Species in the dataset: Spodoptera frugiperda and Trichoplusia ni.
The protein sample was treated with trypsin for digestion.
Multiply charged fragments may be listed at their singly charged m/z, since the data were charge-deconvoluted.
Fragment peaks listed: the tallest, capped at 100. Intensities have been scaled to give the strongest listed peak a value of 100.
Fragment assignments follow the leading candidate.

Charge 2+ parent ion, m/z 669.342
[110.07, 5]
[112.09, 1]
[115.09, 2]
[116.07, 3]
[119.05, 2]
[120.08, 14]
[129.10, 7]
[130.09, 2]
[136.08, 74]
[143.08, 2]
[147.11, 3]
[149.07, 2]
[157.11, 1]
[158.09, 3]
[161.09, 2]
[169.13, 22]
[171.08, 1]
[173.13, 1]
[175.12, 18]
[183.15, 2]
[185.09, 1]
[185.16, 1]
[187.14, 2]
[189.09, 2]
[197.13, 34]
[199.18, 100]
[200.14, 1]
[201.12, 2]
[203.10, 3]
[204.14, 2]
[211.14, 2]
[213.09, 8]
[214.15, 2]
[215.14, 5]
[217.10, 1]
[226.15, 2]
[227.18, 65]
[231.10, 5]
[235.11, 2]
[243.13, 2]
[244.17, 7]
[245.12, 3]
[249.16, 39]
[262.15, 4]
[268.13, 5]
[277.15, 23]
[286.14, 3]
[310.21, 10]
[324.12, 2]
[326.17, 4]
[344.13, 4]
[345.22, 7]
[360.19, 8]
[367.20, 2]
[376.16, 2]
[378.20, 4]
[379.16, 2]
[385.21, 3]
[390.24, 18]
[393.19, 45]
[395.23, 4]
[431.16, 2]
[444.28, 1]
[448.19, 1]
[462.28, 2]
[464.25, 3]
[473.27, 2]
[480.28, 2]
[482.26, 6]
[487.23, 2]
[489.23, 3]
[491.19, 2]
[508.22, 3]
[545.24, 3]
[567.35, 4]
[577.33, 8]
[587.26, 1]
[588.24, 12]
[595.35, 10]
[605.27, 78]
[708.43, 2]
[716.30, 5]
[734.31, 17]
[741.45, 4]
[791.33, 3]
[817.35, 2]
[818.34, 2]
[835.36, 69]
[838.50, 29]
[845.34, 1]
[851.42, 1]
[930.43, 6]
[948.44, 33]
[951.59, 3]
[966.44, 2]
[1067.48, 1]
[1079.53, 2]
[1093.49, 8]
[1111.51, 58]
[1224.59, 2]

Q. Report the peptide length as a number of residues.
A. The peptide is 11 residues long.

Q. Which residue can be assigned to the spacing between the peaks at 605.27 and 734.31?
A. Gap 129.04: glutamate (E), residue mass 129.04.

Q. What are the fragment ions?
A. 175.12 = y1+ | 262.15 = y2+ | 393.19 = y3+ | 508.22 = y4+ | 605.27 = y5+ | 734.31 = y6+ | 835.36 = y7+ | 948.44 = y8+ | 1111.51 = y9+ | 1224.59 = y10+ | 227.18 = b2+ | 390.24 = b3+ | 157.11 = y1-H2O+ | 158.09 = y1-NH3+ | 245.12 = y2-NH3+ | 376.16 = y3-NH3+ | 491.19 = y4-NH3+ | 587.26 = y5-H2O+ | 588.24 = y5-NH3+ | 716.30 = y6-H2O+ | 817.35 = y7-H2O+ | 930.43 = y8-H2O+ | 1093.49 = y9-H2O+ | 199.18 = a2+ | 185.09 = internal-PD-CO | 187.14 = internal-LT-CO | 197.13 = internal-LT-H2O | 203.10 = internal-TE-CO | 213.09 = internal-PD | 215.14 = internal-LT | 231.10 = internal-TE | 249.16 = internal-IY-CO | 277.15 = internal-IY | 344.13 = internal-PDM | 360.19 = internal-YLT-H2O | 378.20 = internal-YLT | 431.16 = internal-PDMS | 112.09 = Imm-R-NH3 | 136.08 = Imm-Y

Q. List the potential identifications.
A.
1. LIYLTEPDMSR	almost certain

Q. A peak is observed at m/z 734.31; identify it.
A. m/z 734.31: y6+, the last 6 residues (EPDMSR), charge 1+.

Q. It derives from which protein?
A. Cytosolic non-specific dipeptidase (LOC118262426, A0A9R0CUJ2, Spodoptera frugiperda), residues 454 to 464.

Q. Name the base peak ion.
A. The peak at m/z 199.18 is assigned to a2+, which represents the first 2 residues (LI), charge 1+, minus CO.